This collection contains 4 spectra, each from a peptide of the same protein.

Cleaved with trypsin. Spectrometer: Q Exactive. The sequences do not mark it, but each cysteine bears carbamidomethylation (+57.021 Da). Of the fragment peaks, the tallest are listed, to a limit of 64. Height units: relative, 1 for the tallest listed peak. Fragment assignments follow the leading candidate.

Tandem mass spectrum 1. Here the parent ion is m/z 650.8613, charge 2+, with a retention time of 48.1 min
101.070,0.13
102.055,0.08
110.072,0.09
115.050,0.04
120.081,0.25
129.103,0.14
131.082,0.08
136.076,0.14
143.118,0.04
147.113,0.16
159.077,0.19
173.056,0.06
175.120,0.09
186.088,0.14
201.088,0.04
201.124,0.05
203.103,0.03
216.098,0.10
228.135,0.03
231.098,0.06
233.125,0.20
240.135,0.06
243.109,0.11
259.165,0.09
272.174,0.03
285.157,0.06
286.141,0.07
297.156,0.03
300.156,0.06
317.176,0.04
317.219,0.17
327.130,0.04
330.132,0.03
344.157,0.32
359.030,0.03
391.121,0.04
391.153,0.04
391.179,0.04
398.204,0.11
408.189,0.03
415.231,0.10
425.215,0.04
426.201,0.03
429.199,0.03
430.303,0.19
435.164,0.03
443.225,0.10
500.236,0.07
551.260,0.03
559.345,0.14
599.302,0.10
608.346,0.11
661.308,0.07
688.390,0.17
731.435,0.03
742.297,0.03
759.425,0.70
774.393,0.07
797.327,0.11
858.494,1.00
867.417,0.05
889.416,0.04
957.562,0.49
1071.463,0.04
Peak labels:
y1: 147.113
y3: 317.219
y4: 430.303
y5: 559.345
y6: 688.390
y7: 759.425
y8: 858.494
y9: 957.562
b2: 159.077
b3: 216.098
b4: 344.157
b5: 443.225
y1-H2O: 129.103
b4-NH3: 327.130
b5-H2O: 425.215
b5-NH3: 426.201
a2: 131.082
a5: 415.231
internal GG: 115.050
internal GQ: 186.088
internal AE: 201.088
internal QV: 228.135
internal GGQ: 243.109
internal GQV: 285.157
internal VAE: 300.156
internal AEE: 330.132
internal VAEE: 429.199
imm(Q): 101.070
imm(E): 102.055
Suggested sequence: TGGQVVAEELGIK (99%)

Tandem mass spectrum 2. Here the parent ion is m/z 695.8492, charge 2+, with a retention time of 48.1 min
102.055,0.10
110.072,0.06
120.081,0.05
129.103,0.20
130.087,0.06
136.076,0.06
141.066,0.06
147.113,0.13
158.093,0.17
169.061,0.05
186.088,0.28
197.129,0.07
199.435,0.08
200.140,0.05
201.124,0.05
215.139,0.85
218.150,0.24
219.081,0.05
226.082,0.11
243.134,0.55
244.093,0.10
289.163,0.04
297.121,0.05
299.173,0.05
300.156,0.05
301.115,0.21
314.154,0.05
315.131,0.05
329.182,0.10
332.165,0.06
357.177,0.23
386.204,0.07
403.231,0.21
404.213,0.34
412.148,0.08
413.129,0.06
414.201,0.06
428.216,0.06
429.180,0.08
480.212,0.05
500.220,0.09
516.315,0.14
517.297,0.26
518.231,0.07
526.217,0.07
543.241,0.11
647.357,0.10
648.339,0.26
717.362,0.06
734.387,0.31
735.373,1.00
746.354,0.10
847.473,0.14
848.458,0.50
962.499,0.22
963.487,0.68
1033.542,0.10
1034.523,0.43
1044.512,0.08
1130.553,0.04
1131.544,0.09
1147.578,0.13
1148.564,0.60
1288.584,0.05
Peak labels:
y1: 147.113
y2: 218.150
y4: 404.213
y5: 517.297
y6: 648.339
y7: 735.373
y8: 848.458
y9: 963.487
y10: 1034.523
y11: 1148.564
b2: 243.134
b3: 357.177
b4: 428.216
b5: 543.241
b10: 1044.512
y1-H2O: 129.103
y1-NH3: 130.087
y2-H2O: 200.140
y2-NH3: 201.124
y4-H2O: 386.204
y7-H2O: 717.362
y11-H2O: 1130.553
y11-NH3: 1131.544
b5-NH3: 526.217
a2: 215.139
a3: 329.182
internal NA-CO: 158.093
internal NA: 186.088
internal SM: 219.081
internal EN-H2O: 226.082
internal EN: 244.093
internal ENA-H2O: 297.121
internal ADI: 300.156
internal NAD: 301.115
internal ISM-H2O: 314.154
internal ENA: 315.131
internal ISM: 332.165
internal NADI: 414.201
imm(E): 102.055
Suggested sequence: LENADISMLGQ[+0.9840]AK (95%)

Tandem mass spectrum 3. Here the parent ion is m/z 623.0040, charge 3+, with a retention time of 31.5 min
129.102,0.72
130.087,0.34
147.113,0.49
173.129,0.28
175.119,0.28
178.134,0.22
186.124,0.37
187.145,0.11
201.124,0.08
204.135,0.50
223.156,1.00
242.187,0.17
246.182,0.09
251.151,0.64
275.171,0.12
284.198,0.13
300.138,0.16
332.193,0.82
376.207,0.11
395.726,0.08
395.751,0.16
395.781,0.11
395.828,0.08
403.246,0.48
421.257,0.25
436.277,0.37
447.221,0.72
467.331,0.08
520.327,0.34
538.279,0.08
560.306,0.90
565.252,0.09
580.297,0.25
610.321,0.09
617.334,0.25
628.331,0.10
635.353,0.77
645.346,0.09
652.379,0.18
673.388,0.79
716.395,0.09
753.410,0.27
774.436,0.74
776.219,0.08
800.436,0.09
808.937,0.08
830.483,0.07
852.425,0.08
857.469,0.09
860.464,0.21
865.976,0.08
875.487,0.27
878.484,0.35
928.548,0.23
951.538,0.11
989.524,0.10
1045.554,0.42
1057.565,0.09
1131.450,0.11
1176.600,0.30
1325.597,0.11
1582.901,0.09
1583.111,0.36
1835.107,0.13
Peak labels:
y1: 147.113
y2: 204.135
y3: 275.171
y4: 332.193
y5: 447.221
y6: 560.306
y7: 673.388
y8: 774.436
y9: 875.487
y10: 989.524
y15^2: 808.937
b2: 251.151
b3: 421.257
b4: 520.327
b5: 635.353
y1-H2O: 129.102
y1-NH3: 130.087
y2-H2O: 186.124
y9-H2O: 857.469
b3-H2O: 403.246
b7-H2O: 860.464
b9-H2O^2: 538.279
b10-H2O: 1176.600
b11-H2O^2: 645.346
a2: 223.156
parent-NH3^3: 617.334
internal IK[+42.0106]: 284.198
Suggested sequence: HIK[+42.0106]VDKDNTTIIDGAGK (90%)

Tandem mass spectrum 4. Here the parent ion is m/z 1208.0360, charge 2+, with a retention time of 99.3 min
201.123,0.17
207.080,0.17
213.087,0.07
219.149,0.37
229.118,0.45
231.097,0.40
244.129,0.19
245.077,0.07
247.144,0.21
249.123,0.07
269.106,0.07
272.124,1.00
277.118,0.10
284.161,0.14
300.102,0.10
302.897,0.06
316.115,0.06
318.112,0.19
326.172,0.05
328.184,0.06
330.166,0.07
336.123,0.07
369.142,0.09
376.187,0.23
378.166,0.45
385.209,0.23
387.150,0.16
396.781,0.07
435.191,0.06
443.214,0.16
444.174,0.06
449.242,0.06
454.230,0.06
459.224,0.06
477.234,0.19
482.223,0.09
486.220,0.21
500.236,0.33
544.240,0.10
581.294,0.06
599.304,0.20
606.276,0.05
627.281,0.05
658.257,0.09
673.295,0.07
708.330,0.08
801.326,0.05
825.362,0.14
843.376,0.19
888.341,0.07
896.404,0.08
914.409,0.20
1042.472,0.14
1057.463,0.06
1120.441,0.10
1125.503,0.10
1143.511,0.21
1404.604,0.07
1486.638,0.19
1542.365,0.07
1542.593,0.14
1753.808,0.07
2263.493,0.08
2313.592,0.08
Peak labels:
y2: 207.080
y3: 336.123
y4: 435.191
b3: 272.124
b4: 385.209
b5: 500.236
b6: 599.304
b8: 843.376
b9: 914.409
b10: 1042.472
b11: 1143.511
y3-H2O: 318.112
b5-H2O: 482.223
b6-H2O: 581.294
b8-H2O: 825.362
b9-H2O: 896.404
b11-H2O: 1125.503
b14-H2O: 1486.638
a3: 244.129
internal TV: 201.123
internal ET-H2O: 213.087
internal FV-CO: 219.149
internal ID: 229.118
internal ET: 231.097
internal DE: 245.077
internal FV: 247.144
internal EF-CO: 249.123
internal EF: 277.118
internal DEA: 316.115
internal VID: 328.184
internal ETV: 330.166
internal EFV: 376.187
internal TEF: 378.166
internal IDVD: 443.214
internal DEAQ: 444.174
internal VTEF: 477.234
Suggested sequence: DGVIDVDEAQTMETVTEFVEGM (99%)

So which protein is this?
Chaperonin GroEL (groL, A0A0B7GQ81, Treponema phagedenis).

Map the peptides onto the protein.
DGVIDVDEAQTMETVTEFVEGM (171-192), TGGQVVAEELGIK (295-307), LENADISMLGQAK (308-320), HIKVDKDNTTIIDGAGK (321-337).

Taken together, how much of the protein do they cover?
Of the 544 residues in the protein, the peptides cover 65, or 12%.